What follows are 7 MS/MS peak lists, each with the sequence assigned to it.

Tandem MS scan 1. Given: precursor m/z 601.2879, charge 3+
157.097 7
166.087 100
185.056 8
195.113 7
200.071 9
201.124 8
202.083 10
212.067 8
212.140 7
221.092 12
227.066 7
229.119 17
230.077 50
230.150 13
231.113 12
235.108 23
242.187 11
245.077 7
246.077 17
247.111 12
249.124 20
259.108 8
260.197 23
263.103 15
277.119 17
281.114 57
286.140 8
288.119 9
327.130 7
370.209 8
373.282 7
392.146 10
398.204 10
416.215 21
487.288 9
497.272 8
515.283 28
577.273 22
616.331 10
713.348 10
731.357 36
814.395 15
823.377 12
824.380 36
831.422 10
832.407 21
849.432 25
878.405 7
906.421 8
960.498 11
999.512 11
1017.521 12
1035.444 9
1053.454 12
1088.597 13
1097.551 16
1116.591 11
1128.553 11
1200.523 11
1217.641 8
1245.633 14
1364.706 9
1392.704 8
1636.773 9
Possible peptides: {"KTADVTDTKGVEFEDF": "firm, 99%"}
Assignments: 166.087 y1, 281.114 y2, 230.150 b2, 416.215 b4, 515.283 b5, 616.331 b6, 731.357 b7, 832.407 b8, 960.498 b9, 1017.521 b10, 1116.591 b11, 1245.633 b12, 1392.704 b13, 1636.773 b15, 263.103 y2-H2O, 392.146 y3-H2O, 212.140 b2-H2O, 398.204 b4-H2O, 497.272 b5-H2O, 713.348 b7-H2O, 814.395 b8-H2O, 999.512 b10-H2O, 487.288 a5, 1088.597 a11, 1217.641 a12, 1364.706 a13, 157.097 GV internal, 201.124 VT internal, 227.066 ED-H2O internal, 229.119 VE internal, 245.077 ED internal, 249.124 EF-CO internal, 259.108 EF-H2O internal, 277.119 EF internal, 286.140 ADV internal, 288.119 TAD internal

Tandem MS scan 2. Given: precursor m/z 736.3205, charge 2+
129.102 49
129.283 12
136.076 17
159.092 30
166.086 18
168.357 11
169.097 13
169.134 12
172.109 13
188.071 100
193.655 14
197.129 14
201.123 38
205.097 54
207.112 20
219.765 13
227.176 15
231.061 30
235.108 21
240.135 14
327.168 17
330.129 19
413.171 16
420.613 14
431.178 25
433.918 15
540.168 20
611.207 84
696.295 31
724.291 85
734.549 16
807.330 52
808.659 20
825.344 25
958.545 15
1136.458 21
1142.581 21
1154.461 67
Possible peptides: {"HGDDDAITVDDLW": "firm, 99%"}
Assignments: 205.097 y1, 540.168 b5, 611.207 b6, 724.291 b7, 825.344 b8, 413.171 b8^2, 1154.461 b11, 807.330 b8-H2O, 1136.458 b11-H2O, 696.295 a7, 201.123 TV internal, 231.061 DD internal, 330.129 VDD internal, 431.178 TVDD internal, 159.092 immonium W

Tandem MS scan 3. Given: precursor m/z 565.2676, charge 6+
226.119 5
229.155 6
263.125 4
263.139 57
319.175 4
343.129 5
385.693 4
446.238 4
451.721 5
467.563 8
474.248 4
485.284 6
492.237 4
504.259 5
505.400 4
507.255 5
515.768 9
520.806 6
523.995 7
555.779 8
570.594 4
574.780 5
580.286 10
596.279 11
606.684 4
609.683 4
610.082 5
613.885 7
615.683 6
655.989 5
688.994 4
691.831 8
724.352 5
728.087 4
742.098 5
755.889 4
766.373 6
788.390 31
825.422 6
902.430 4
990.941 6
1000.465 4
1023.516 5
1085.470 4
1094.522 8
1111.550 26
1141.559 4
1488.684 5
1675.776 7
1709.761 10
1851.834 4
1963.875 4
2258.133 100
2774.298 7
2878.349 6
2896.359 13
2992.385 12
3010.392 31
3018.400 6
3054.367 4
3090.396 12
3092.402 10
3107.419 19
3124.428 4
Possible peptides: {"RKEASTDNKESSSSSDKKDSKGNKGEDNNPF": "good, 90%"}
Assignments: 263.139 y2, 485.284 b4, 788.390 b7, 902.430 b8, 451.721 b8^2, 515.768 b9^2, 580.286 b10^2, 1709.761 b16, 570.594 b16^3, 655.989 b18^3, 2896.359 b27, 3010.392 b28, 3124.428 b29, 385.693 b7-H2O^2, 507.255 b9-NH3^2, 1141.559 b10-H2O, 2878.349 b27-H2O, 2992.385 b28-H2O, 3107.419 b29-NH3

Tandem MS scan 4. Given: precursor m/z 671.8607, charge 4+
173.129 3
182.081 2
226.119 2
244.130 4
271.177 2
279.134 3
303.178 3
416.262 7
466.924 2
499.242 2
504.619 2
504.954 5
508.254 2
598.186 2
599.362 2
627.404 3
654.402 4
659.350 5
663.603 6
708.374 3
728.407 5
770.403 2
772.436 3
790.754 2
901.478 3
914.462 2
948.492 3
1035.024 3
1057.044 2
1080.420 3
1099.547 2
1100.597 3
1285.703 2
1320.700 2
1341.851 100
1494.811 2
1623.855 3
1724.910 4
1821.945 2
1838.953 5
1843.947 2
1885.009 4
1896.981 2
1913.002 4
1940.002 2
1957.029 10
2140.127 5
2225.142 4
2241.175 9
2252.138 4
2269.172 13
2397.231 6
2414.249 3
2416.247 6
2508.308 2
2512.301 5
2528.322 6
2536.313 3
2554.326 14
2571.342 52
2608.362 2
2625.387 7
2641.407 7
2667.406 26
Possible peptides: {"RKSVQETNTEARRVQEINEQRL": "good, 90%"}
Assignments: 416.262 y3, 659.350 y5, 772.436 y6, 901.478 y7, 504.619 y12^3, 1957.029 y16, 2528.322 y21, 599.362 b5, 728.407 b6, 1913.002 b16, 2140.127 b18, 2269.172 b19, 2397.231 b20, 271.177 y2-NH3, 1494.811 y12-NH3, 1623.855 y13-NH3, 1724.910 y14-NH3, 1838.953 y15-NH3, 1940.002 y16-NH3, 1035.024 y17-NH3^2, 770.403 b13-NH3^2, 948.492 b16-NH3^2, 2252.138 b19-NH3, 2536.313 b21-NH3, 1885.009 a16, 2241.175 a19

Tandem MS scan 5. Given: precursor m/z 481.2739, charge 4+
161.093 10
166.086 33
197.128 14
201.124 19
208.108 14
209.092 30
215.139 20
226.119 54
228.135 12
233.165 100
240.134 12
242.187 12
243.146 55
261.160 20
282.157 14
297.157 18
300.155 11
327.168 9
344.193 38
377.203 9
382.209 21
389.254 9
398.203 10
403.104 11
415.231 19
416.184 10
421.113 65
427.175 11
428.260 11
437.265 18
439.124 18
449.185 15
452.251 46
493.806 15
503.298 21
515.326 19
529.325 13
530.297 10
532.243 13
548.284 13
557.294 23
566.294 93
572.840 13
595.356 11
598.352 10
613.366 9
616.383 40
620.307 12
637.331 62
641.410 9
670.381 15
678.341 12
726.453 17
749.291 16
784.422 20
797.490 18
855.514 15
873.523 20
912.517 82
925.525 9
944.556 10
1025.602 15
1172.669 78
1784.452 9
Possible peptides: {"FLKNLKEIADIANKTGF": "firm, 99%"}
Assignments: 166.086 y1, 452.251 y4, 566.294 y5, 637.331 y6, 261.160 b2, 389.254 b3, 503.298 b4, 616.383 b5, 873.523 b7, 437.265 b7^2, 493.806 b8^2, 529.325 b9^2, 1172.669 b10, 548.284 y5-H2O, 620.307 y6-NH3, 855.514 b7-H2O, 428.260 b7-H2O^2, 670.381 b12-NH3^2, 233.165 a2, 228.135 NL internal, 242.187 LK internal, 243.146 KN internal, 300.155 IAD internal, 344.193 NKT internal, 415.231 ANKT internal

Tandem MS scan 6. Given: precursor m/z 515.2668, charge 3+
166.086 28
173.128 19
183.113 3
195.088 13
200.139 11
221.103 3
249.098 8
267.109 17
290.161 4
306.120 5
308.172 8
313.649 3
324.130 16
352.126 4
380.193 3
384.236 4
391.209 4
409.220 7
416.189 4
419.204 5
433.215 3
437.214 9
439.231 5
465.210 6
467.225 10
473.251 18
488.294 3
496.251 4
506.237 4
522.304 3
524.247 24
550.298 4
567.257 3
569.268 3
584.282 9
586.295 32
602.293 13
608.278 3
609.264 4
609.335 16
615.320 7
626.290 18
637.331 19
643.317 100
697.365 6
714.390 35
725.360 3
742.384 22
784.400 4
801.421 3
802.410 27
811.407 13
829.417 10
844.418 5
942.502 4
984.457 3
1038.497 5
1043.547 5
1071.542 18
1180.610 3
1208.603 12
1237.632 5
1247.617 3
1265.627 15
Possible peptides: {"NIRSDGVSIEHGLF": "firm, 99%"}
Assignments: 166.086 y1, 473.251 y4, 602.293 y5, 802.410 y7, 384.236 b3, 586.295 b5, 643.317 b6, 742.384 b7, 829.417 b8, 942.502 b9, 1071.542 b10, 1208.603 b11, 1265.627 b12, 584.282 y5-H2O, 697.365 y6-H2O, 784.400 y7-H2O, 569.268 b5-NH3, 626.290 b6-NH3, 313.649 b6-NH3^2, 725.360 b7-NH3, 811.407 b8-H2O, 1247.617 b12-H2O, 200.139 a2, 615.320 a6, 714.390 a7, 801.421 a8, 1043.547 a10, 1180.610 a11, 1237.632 a12, 195.088 HG internal, 249.098 EH-H2O internal, 267.109 EH internal, 306.120 EHG-H2O internal, 308.172 HGL internal, 324.130 EHG internal, 380.193 IEH internal, 416.189 RSDG internal, 437.214 IEHG internal, 467.225 SIEH internal

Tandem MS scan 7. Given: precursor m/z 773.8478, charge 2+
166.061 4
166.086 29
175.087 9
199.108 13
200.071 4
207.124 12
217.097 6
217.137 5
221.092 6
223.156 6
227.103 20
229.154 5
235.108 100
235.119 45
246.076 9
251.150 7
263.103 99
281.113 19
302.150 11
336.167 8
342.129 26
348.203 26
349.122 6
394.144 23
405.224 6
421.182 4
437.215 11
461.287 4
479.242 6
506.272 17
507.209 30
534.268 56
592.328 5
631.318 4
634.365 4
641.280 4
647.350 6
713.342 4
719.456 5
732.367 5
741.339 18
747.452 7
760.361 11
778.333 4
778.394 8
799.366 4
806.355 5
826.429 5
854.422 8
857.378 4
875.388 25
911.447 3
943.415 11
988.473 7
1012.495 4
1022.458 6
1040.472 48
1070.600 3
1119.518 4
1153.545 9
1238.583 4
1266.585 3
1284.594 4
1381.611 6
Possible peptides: {"DFMLPHIGEPEDF": "firm, 99%"}
Assignments: 166.086 y1, 281.113 y2, 507.209 y4, 806.355 y7, 943.415 y8, 1153.545 y10, 1284.594 y11, 263.103 b2, 394.144 b3, 741.339 b6, 854.422 b7, 911.447 b8, 1266.585 b11, 1381.611 b12, 235.108 a2, 713.342 a6, 826.429 a7, 1238.583 a11, 199.108 EP-CO internal, 207.124 PH-CO internal, 223.156 HI-CO internal, 227.103 EP internal, 235.119 PH internal, 251.150 HI internal, 342.129 PED internal, 348.203 LPH internal, 405.224 PHIG internal, 437.215 HIGE internal, 461.287 LPHI internal, 479.242 MLPH internal, 534.268 PHIGE internal, 631.318 PHIGEP internal

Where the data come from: Origin (species): Caenorhabditis elegans. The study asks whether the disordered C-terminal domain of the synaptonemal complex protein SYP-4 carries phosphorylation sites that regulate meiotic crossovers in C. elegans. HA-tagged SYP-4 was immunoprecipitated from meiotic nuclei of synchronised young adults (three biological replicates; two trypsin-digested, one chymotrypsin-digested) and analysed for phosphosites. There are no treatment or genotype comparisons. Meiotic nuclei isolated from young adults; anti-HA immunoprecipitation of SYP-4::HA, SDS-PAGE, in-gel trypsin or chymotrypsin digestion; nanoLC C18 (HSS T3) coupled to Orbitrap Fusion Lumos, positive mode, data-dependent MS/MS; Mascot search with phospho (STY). Digestion protease: chymotrypsin.